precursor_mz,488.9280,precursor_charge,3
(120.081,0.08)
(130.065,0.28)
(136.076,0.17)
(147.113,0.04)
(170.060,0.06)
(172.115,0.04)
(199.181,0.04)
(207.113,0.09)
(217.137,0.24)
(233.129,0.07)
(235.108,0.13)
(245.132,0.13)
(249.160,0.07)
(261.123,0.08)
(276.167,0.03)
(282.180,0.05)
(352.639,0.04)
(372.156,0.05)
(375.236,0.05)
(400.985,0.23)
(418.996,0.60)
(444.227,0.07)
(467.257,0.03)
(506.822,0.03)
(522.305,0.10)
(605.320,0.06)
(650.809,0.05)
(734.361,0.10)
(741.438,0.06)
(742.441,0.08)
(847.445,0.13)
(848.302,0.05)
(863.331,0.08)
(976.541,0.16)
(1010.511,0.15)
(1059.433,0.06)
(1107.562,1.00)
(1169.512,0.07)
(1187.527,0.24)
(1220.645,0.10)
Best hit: MLIPYIEHWPR[+10.0083], probability 99%
Modifications: a heavy SILAC label on R11 | Formula: C64[13C]6H103N13[15N]4O15S | Calculated monoisotopic mass: 1463.7623 Da | Share of listed intensity explained: 44% | Protein match: Ubiquinone biosynthesis protein COQ9, mitochondrial (COQ9, O75208) | Protein's organism: Homo sapiens | Measured neutral mass: 1463.762 Da | Order taken from the database: M1-L2, H8-W9, P10-R11
Matched peaks: 136.076 (immonium Y); 217.137 (a_2); 233.129 (int(PY-CO)); 245.132 (b_2); 261.123 (int(PY)); 282.180 (y_2); 605.320 (y_4); 734.361 (y_5); 847.445 (y_6); 1010.511 (y_7); 1107.562 (y_8); 1220.645 (y_9)

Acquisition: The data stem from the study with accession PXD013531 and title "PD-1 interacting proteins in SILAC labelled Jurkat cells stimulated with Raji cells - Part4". Derived from Homo sapiens. Sample details: strain: Jurkat T cells with heavy-labelled Raji B cells; material: PD-1-OST affinity-purified complexes from cell lysate; extract: Strep-Tactin affinity purification. Proteolysis: trypsin. What were the spectra measured on? Orbitrap Fusion Lumos. Fragment peaks have been charge-reduced to 1+ wherever their charge could be determined.